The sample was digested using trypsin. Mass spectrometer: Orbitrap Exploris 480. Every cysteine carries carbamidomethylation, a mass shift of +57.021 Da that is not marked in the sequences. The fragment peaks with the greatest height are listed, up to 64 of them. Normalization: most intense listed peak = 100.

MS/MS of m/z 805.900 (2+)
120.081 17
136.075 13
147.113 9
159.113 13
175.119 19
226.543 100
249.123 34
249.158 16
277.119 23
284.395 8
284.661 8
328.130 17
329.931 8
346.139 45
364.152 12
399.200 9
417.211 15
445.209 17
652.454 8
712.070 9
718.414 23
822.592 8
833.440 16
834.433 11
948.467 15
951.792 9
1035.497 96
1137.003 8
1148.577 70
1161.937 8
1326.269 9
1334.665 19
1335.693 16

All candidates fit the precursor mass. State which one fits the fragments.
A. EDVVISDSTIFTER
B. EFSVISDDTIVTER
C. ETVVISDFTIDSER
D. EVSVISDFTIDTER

EFSVISDDTIVTER (B). b and y ions matched: 1 for A, 8 for B, 1 for C and 1 for D.

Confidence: very high
Peak identities:
imm. F: 120.08
y1+: 175.12
a2+: 249.12
b2+: 277.12
b3-H2O+: 346.14
b3+: 364.15
b4-H2O+: 445.21
y6+: 718.41
y7+: 833.44
y8+: 948.47
y9+: 1035.50
y10+: 1148.58